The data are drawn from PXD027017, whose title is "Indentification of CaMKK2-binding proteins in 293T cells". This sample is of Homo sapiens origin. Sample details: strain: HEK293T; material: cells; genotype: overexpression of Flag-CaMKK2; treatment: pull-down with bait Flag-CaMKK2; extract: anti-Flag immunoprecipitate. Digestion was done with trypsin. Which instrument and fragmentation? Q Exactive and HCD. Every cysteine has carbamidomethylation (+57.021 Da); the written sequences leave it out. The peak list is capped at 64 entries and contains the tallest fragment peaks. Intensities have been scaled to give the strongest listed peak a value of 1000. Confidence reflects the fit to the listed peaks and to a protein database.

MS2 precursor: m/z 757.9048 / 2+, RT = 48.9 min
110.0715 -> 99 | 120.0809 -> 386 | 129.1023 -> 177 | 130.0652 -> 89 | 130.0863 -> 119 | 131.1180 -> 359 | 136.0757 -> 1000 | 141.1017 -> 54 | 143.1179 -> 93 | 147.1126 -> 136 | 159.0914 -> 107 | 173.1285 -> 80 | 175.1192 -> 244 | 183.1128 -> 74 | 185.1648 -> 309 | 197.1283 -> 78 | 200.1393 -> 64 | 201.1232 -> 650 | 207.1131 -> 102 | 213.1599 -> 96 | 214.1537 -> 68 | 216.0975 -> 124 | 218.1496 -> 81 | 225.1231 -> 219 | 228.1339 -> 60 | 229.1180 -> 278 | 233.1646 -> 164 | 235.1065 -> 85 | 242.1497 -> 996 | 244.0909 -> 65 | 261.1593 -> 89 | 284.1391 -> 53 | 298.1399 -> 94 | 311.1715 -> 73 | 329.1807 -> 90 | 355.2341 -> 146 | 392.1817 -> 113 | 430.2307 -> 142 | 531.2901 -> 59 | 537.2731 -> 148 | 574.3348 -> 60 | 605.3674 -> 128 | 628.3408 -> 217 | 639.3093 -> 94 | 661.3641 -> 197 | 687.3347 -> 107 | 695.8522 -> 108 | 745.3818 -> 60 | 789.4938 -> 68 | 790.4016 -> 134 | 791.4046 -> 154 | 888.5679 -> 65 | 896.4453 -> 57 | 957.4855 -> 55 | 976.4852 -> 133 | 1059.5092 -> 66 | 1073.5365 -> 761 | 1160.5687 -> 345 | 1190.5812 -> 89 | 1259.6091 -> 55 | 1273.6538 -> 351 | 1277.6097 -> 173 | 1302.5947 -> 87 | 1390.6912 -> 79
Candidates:
1. LQLSPWESSVVNR | 99%
Mass error: +4.1 ppm
Share of listed intensity explained: 37%
Bonds covered: 8 of 12
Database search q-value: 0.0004
From protein: Ensconsin (MAP7, Q14244)
Residues: 216-228
Neutral mass: 1513.795 Da
Order taken from the database: L1-Q2, S9-N12
Fragment annotation: 159.0914 is Imm-W, 175.1192 is y1, 214.1537 is a2, 225.1231 is b2-NH3, 242.1497 is b2, 311.1715 is int(QLS-H2O), 329.1807 is int(QLS), 355.2341 is b3, 537.2731 is y9++, 574.3348 is y5, 661.3641 is y6, 790.4016 is y7, 976.4852 is y8, 1073.5365 is y9, 1160.5687 is y10, 1273.6538 is y11